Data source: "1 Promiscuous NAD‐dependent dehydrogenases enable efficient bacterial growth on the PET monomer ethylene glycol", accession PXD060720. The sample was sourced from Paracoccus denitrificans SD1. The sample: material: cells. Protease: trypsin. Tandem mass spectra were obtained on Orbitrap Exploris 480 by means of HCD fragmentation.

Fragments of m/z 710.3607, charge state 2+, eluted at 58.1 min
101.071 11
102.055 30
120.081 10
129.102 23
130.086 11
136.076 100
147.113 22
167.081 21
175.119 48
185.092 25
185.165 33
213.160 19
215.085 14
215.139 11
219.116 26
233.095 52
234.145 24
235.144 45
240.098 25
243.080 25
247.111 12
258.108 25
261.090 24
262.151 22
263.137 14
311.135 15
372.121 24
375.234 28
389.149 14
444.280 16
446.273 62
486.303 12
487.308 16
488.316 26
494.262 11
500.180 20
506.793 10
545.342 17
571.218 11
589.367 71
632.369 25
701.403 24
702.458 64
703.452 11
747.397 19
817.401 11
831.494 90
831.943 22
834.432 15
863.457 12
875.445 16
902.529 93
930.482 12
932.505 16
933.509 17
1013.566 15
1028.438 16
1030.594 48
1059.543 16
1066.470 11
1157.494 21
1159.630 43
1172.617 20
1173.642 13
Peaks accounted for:
- y1 +R, 175.119
- y2 +S, 262.151
- y3 +L, 375.234
- y4 +I, 488.316
- y5 +T, 589.367
- y7 +EI, 831.494
- y8 +A, 902.529
- y9 +Q, 1030.594
- y10 +E, 1159.630
- b2 +EM, 261.090
- y9-17, 1013.566
- y9-18(2+), 506.793
- b2-18, 243.080
- b3-18, 372.121
- b4-18, 500.180
- b5-18, 571.218
- a1, 102.055
- a2, 233.095
- internal-IT, 215.139
- internal-EQ-18, 240.098
- internal-EQ, 258.108
- internal-MEQ, 389.149
- Q immonium, 101.071
Possible peptides:
  EMEQAEITILSR 0.99
Modified residues: none; Chemical formula: C59H102N16O22S; Mass error: -0.5 ppm; Share of listed intensity explained: 46%; Backbone bonds with an ion: 9 of 11; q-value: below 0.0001; Organism: Paracoccus denitrificans